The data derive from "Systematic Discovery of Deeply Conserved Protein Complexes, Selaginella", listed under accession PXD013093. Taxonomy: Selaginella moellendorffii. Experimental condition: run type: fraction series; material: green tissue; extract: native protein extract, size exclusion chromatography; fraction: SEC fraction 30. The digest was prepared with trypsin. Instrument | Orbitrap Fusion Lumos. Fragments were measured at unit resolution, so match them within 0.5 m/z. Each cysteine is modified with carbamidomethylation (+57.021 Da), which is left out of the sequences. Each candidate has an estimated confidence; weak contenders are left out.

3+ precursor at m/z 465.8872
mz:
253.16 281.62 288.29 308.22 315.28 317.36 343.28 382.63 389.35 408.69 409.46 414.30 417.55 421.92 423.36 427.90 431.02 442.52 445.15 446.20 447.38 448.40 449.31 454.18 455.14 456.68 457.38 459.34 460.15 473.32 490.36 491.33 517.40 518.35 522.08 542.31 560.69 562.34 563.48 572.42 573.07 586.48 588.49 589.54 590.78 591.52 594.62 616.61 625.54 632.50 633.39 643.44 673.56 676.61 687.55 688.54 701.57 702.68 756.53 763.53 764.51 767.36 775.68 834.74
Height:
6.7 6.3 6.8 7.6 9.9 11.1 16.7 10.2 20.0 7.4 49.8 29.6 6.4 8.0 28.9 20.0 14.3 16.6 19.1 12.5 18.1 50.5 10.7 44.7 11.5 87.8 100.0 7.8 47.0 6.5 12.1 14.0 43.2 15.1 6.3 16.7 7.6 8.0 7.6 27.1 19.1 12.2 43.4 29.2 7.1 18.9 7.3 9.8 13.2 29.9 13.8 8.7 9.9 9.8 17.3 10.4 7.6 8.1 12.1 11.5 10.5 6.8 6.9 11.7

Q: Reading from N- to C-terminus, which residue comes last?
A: Lysine, i.e. K.

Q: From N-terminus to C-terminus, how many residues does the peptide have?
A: The peptide is 12 residues long.

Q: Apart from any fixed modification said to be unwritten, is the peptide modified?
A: None.

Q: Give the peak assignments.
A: 763.53 is y6, 522.08 is y9^2 +AHA, 572.42 is y10^2 +T, 253.16 is b2 +DH, 562.34 is b5 +TAH, 281.62 is b5^2, 317.36 is b6^2 +A, 560.69 is b10^2, 625.54 is b11^2 +E, 408.69 is y7-18^2, 382.63 is b7^2 or y6^2, 460.15 is parent-18^3

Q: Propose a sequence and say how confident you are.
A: DHTAHAMWIGEK
Assignment confidence: confident

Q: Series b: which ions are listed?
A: b2, b5, b6, b10 and b11.

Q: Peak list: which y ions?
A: y6, y9 and y10.